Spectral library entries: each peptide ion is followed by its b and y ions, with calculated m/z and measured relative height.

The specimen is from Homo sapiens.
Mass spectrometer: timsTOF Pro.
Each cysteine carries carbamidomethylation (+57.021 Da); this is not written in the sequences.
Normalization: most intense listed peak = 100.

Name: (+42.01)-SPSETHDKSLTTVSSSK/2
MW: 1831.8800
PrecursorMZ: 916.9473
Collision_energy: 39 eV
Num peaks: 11
314.135 66 b3
443.177 100 b4
544.225 55 b5
681.284 34 b6
1225.570 10 b11
1289.670 11 y12
1326.617 65 b12
1390.717 44 y13
1425.686 24 b13
1519.760 10 y14
1686.782 23 b16

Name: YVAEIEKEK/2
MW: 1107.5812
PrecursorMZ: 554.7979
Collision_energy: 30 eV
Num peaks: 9
263.139 43 b2
334.176 21 b3
404.250 24 y3
463.219 43 b4
533.293 34 y4
646.377 37 y5
775.420 37 y6
846.457 100 y7
945.525 20 y8

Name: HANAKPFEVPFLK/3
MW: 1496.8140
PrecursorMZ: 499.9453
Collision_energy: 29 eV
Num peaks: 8
394.183 30 b4
448.225 100 b8(2+)
488.779 23 y8(2+)
504.318 49 y4
522.278 78 b5
603.386 76 y5
732.429 48 y6
879.497 34 y7